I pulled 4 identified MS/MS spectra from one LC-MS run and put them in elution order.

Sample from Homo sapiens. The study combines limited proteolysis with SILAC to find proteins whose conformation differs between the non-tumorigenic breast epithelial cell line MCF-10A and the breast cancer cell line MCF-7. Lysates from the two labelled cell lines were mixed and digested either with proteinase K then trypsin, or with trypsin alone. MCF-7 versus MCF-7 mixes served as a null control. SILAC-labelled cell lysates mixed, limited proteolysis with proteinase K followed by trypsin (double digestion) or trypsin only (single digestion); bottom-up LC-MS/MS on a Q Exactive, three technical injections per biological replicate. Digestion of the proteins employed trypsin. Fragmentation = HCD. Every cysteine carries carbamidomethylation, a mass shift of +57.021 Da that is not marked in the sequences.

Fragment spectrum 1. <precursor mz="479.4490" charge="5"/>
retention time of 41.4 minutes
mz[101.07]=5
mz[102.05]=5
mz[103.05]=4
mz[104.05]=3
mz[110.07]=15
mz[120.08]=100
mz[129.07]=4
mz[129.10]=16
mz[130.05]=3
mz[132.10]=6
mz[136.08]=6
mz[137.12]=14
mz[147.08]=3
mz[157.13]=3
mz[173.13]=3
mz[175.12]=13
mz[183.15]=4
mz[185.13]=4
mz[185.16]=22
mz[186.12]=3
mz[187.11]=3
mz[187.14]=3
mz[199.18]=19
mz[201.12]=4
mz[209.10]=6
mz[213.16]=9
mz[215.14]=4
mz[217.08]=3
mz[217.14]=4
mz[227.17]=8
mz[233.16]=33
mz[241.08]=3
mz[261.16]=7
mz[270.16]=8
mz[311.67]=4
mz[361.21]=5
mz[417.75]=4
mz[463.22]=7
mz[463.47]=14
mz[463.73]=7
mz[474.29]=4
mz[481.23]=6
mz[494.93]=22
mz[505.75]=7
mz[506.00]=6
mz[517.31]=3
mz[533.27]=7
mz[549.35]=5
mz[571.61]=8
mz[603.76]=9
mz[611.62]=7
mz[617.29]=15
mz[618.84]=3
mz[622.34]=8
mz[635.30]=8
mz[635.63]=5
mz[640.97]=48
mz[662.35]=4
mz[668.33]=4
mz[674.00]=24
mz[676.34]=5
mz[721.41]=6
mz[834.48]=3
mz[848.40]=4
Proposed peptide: FLIVAHDDGRWSLQSEAHRR [0.90]
From protein: Fascin (FSCN1, Q16658) | Location: 91-110 | Precursor neutral mass: 2392.209 Da
Peak identities:
| m/z | ion |
|---|---|
| 175.12 | y1 |
| 270.16 | y4²⁺ |
| 494.93 | y12³⁺ |
| 533.27 | y13³⁺ |
| 571.61 | y14³⁺ |
| 617.29 | y15³⁺ |
| 640.97 | y16³⁺ |
| 674.00 | y17³⁺ |
| 261.16 | b2 |
| 848.40 | y14-NH3²⁺ |
| 233.16 | a2 |
| 173.13 | internal-SL-CO |
| 185.16 | internal-IV-CO |
| 199.18 | internal-LI-CO |
| 201.12 | internal-SL |
| 209.10 | internal-AH |
| 213.16 | internal-IV |
| 217.08 | internal-SE |
| 227.17 | internal-LI |
| 101.07 | Q immonium |
| 102.05 | E immonium |
| 110.07 | H immonium |
| 120.08 | F immonium |

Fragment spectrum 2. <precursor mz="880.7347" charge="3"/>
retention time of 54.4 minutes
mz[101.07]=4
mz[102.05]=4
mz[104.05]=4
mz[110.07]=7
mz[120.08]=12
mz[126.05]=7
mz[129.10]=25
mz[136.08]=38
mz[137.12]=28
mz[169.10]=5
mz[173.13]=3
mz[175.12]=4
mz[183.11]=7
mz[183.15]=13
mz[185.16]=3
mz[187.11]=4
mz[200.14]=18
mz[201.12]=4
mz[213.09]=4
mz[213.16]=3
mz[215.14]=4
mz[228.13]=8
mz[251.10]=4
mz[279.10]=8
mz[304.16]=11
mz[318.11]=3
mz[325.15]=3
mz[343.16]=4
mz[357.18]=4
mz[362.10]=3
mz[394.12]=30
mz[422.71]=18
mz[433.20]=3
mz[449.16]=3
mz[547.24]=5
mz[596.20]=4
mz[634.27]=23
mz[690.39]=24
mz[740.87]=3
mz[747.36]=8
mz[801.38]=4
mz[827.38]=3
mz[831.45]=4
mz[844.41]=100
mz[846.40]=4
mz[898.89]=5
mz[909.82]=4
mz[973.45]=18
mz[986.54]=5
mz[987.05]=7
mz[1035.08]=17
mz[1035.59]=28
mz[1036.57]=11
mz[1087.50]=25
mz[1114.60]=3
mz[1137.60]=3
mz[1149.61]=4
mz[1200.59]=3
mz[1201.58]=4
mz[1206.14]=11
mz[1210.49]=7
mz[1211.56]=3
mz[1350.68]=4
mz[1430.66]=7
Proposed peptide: YDDMAAAMKNVTELNEPLSNEER [0.99]
From protein: 14-3-3 protein gamma (YWHAG, P61981) | Location: 20-42 | Precursor neutral mass: 2639.182 Da
Peak identities:
| m/z | ion |
|---|---|
| 175.12 | y1 |
| 304.16 | y2 |
| 433.20 | y3 |
| 547.24 | y4 |
| 634.27 | y5 |
| 747.36 | y6 |
| 844.41 | y7 |
| 422.71 | y7²⁺ |
| 973.45 | y8 |
| 1087.50 | y9 |
| 1200.59 | y10 |
| 1430.66 | y12 |
| 279.10 | b2 |
| 394.12 | b3 |
| 596.20 | b5 |
| 898.89 | b16²⁺ |
| 827.38 | y7-NH3 |
| 251.10 | a2 |
| 173.13 | internal-VT-CO |
| 183.11 | internal-VT-H2O |
| 200.14 | internal-LN-CO |
| 201.12 | internal-VT |
| 228.13 | internal-LN |
| 318.11 | internal-DMA |
| 357.18 | internal-ELN |
| 362.10 | internal-DDM |
| 102.05 | E immonium |
| 104.05 | M immonium |
| 136.08 | Y immonium |

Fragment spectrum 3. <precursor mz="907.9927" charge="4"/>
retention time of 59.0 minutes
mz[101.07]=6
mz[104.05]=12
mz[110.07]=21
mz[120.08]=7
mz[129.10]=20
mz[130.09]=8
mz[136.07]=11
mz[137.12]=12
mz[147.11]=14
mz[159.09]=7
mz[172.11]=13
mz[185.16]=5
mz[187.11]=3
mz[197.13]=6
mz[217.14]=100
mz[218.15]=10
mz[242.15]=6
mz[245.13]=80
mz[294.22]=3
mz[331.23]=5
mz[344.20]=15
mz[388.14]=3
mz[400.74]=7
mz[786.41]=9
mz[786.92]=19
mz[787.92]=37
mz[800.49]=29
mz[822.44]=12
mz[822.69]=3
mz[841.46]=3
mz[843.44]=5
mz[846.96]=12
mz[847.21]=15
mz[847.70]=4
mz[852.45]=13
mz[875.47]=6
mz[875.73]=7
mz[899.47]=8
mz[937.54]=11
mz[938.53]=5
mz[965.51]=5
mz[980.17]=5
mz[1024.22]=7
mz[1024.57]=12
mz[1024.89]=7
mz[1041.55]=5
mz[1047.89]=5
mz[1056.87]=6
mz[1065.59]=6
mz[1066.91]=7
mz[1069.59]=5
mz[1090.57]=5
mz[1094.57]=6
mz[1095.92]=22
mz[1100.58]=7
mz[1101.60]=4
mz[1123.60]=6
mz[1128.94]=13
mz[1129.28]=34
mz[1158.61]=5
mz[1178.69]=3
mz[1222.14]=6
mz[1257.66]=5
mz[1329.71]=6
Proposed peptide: MLVSGAGDIKLTKDGNVLLHEMQIQHPTASLIAK [0.90]
From protein: T-complex protein 1 subunit zeta (CCT6A, P40227) | Location: 46-79 | Precursor neutral mass: 3627.942 Da
Peak identities:
| m/z | ion |
|---|---|
| 147.11 | y1 |
| 218.15 | y2 |
| 331.23 | y3 |
| 800.49 | y8 |
| 400.74 | y8²⁺ |
| 937.54 | y9 |
| 1065.59 | y10 |
| 1178.69 | y11 |
| 852.45 | y15²⁺ |
| 965.51 | y17²⁺ |
| 1100.58 | y20²⁺ |
| 1222.14 | y22²⁺ |
| 1024.22 | y28³⁺ |
| 1047.89 | y29³⁺ |
| 1066.91 | y30³⁺ |
| 1095.92 | y31³⁺ |
| 1128.94 | y32³⁺ |
| 846.96 | y32⁴⁺ |
| 245.13 | b2 |
| 344.20 | b3 |
| 129.10 | y1-H2O |
| 130.09 | y1-NH3 |
| 843.44 | y15-H2O²⁺ |
| 217.14 | a2 |
| 187.11 | internal-VS |
| 242.15 | internal-QI |
| 101.07 | Q immonium |
| 104.05 | M immonium |
| 110.07 | H immonium |
| 847.21 | y32⁴⁺+i |
| 1129.28 | y32³⁺+i |

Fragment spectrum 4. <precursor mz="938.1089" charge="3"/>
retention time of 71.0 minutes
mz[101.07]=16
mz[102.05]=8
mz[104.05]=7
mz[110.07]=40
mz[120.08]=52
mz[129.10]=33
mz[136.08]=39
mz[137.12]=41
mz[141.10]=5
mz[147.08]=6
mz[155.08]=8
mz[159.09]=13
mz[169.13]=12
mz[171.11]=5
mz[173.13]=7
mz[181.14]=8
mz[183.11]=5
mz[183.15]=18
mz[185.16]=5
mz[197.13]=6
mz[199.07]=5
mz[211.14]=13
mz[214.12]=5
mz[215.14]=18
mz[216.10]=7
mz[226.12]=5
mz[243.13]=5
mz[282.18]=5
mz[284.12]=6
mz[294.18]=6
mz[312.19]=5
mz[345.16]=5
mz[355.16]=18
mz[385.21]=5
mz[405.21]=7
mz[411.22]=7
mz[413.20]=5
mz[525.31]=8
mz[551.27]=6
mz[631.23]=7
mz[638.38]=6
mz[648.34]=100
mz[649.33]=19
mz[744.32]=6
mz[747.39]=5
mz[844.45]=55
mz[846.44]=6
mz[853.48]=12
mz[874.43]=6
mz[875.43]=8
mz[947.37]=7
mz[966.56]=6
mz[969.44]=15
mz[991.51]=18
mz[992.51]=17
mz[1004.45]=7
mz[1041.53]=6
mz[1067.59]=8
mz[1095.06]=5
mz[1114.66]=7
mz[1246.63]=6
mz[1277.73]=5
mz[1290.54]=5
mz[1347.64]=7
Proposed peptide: SSEMNVLIPTEGGDFNEFPVPEQFK with an M+1 precursor [0.90]
From protein: Adenylyl cyclase-associated protein 1 (CAP1, Q01518) | Location: 434-458 | Precursor neutral mass: 2811.305 Da (M+1 peak)
Peak identities:
| m/z | ion |
|---|---|
| 294.18 | y2 |
| 551.27 | y4 |
| 648.34 | y5 |
| 747.39 | y6 |
| 844.45 | y7 |
| 991.51 | y8 |
| 969.44 | y17²⁺ |
| 874.43 | b8 |
| 129.10 | y1-H2O |
| 405.21 | y3-NH3 |
| 631.23 | b6-NH3 |
| 744.32 | b7-NH3 |
| 147.08 | a2 |
| 846.44 | a8 |
| 312.19 | internal-IPT |
| 345.16 | internal-MNV |
| 355.16 | internal-PEQ |
| 101.07 | Q immonium |
| 102.05 | E immonium |
| 104.05 | M immonium |
| 120.08 | F immonium |
| 875.43 | b8+i |